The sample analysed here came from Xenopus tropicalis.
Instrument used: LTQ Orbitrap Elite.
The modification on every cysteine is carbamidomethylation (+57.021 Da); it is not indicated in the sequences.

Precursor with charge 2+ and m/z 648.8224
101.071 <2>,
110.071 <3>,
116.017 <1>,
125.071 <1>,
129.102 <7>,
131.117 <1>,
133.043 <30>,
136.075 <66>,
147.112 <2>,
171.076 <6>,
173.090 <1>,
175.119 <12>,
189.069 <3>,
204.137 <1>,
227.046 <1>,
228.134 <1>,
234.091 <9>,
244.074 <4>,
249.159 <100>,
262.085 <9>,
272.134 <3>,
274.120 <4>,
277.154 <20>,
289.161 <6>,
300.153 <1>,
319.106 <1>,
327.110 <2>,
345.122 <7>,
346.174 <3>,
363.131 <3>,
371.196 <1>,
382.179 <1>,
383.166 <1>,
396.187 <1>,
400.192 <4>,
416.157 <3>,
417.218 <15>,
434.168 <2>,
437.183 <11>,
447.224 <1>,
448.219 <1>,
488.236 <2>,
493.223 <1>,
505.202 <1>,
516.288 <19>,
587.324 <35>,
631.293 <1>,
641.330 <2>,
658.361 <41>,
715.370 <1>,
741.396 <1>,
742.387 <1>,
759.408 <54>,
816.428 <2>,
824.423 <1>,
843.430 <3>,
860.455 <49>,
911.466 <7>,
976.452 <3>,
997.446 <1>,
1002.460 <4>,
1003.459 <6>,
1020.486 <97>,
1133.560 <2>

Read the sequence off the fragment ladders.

The precursor ion (m/z 648.8224, charge 2+) has a neutral mass of 1295.630 Da.

y series, C-terminal end first, starting from the mass of water plus a proton (19.018):
y1 175.119: +156.101 = R
y2 289.161: +114.042 = N
y3 417.218: +128.057 = Q
y4 516.288: +99.070 = V
y5 587.324: +71.036 = A
y6 658.361: +71.037 = A
y7 759.408: +101.047 = T
y8 860.455: +101.047 = T
y9 1020.486: +160.031 = C(+57.02)
y10 1133.560: +113.074 = L/I
Gap from the last y ion to MH+: 163.08 = Y

Beginning at a proton (1.007), read the b ions from the N-terminus:
b2 277.154: +276.147 = possibly L/I + Y (order not shown)
b3 437.183: +160.029 = C(+57.02)

Spectrum assigned to YICTTAAVQNR (calc. 1295.629 Da). Caveat: nothing in these steps tells L from I.

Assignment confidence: 99%
Marked peaks: 101.071 imm Q | 133.043 imm C(cam) | 136.075 imm Y | 173.090 internal TA | 175.119 y1 | 228.134 internal VQ | 234.091 internal CT-CO | 244.074 internal CT-H2O | 249.159 a2 | 262.085 internal CT | 272.134 y2-NH3 | 274.120 internal IC | 277.154 b2 | 289.161 y2 | 345.122 internal CTT-H2O | 363.131 internal CTT | 400.192 y3-NH3 | 417.218 y3 | 434.168 internal CTTA | 437.183 b3 | 516.288 y4 | 587.324 y5 | 641.330 y6-NH3 | 658.361 y6 | 741.396 y7-H2O | 742.387 y7-NH3 | 759.408 y7 | 843.430 y8-NH3 | 860.455 y8 | 1003.459 y9-NH3 | 1020.486 y9 | 1133.560 y10